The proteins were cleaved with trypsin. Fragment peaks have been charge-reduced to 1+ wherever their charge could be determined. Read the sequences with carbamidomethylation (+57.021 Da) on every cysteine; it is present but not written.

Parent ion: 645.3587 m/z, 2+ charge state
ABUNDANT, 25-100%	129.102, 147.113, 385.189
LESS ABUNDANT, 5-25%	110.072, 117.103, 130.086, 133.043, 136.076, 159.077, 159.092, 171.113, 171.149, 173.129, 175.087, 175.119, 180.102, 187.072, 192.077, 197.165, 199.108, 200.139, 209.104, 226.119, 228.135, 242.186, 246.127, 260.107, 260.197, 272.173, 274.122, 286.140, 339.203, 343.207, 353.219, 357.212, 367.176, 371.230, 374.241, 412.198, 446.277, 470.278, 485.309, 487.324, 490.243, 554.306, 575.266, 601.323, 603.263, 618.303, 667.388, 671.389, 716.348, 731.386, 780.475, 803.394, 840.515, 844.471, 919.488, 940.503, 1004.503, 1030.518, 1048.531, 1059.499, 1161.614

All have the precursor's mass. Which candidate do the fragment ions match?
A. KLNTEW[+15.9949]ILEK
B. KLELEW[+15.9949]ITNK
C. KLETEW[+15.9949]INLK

Chosen: C (KLETEW[+15.9949]INLK).

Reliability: 90%
What each peak is:
- 147.113: y(1)
- 260.197: y(2)
- 374.241: y(3)
- 487.324: y(4)
- 919.488: y(7)
- 1048.531: y(8)
- 1161.614: y(9)
- 242.186: b(2)
- 371.230: b(3)
- 601.323: b(5)
- 803.394: b(6)
- 1030.518: b(8)
- 129.102: y(1)-H2O
- 130.086: y(1)-NH3
- 357.212: y(3)-NH3
- 353.219: b(3)-H2O
- 159.092: W immonium